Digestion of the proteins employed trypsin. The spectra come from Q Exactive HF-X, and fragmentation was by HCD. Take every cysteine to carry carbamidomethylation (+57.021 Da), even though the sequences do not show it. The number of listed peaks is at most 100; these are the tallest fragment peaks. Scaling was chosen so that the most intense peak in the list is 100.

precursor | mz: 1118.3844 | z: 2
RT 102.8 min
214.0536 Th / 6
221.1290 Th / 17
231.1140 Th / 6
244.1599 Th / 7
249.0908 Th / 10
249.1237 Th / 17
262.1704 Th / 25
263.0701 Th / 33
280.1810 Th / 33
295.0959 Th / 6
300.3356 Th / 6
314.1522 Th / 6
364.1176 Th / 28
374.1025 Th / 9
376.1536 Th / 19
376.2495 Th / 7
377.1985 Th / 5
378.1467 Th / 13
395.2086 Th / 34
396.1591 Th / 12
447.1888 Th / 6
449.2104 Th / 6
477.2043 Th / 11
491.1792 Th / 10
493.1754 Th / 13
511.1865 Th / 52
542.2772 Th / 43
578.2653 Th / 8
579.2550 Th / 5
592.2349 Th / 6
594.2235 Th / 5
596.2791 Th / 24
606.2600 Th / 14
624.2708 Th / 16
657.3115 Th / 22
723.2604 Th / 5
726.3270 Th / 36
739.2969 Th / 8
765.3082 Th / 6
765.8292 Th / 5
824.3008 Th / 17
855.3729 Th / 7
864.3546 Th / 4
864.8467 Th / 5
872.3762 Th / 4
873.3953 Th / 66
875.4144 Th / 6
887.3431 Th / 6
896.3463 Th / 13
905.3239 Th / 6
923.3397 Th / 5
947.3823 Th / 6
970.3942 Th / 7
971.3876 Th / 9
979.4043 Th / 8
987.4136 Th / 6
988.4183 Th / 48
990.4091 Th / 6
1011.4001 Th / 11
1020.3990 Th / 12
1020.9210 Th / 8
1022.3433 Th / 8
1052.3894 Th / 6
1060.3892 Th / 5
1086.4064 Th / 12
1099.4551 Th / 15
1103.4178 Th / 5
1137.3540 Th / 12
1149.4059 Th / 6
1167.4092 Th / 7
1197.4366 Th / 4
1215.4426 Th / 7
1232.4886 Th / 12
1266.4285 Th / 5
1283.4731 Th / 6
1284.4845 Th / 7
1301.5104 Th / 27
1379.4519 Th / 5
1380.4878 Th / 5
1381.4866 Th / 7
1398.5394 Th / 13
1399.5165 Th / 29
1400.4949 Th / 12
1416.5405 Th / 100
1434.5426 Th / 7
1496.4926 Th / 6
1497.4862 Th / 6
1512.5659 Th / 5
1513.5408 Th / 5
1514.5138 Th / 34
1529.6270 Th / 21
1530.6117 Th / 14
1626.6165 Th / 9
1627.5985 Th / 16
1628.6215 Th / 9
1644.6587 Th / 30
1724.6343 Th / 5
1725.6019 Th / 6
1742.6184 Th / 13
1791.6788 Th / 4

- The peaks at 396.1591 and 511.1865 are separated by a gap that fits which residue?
  Here the gap is 115.0274, a match for aspartate (D) with its residue mass of 115.0269.

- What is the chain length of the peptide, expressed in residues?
  Length: 17 residues.

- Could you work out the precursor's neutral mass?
  A neutral mass of 2234.754 Da follows from (m/z − 1.00728) × 2.

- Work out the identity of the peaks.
  221.1290 a2 | 231.1140 b2-H2O | 249.0908 int(TM(+15.99)) | 249.1237 b2 | 262.1704 y2-H2O | 263.0701 int(M(+15.99)D) | 280.1810 y2 | 364.1176 int(TM(+15.99)D) | 376.1536 int(M(+15.99)DL) | 377.1985 y3-H2O | 378.1467 b3-H2O | 395.2086 y3 | 396.1591 b3 | 447.1888 b4-CH4SO | 477.2043 int(TM(+15.99)DL) | 491.1792 int(M(+15.99)DLD) | 493.1754 b4-H2O | 511.1865 b4 | 542.2772 y4 | 596.2791 a5 | 606.2600 b5-H2O | 624.2708 b5 | 657.3115 y5 | 726.3270 y6-H3PO4 | 739.2969 b6 | 824.3008 y6 | 873.3953 y7-H3PO4 | 923.3397 b8-H3PO4 | 988.4183 y8-H3PO4 | 1052.3894 b9-H3PO4 | 1086.4064 y8 | 1167.4092 b10-H3PO4 | 1197.4366 y9-H2O | 1215.4426 y9 | 1232.4886 y10-H3PO4 | 1514.5138 y12-H3PO4 | 1627.5985 y13-H3PO4 | 1742.6184 y14-H3PO4

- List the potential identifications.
  FTM(+15.99)DLDS(+79.97)DEDFS(+79.97)DFDEK(+4.03) [99%]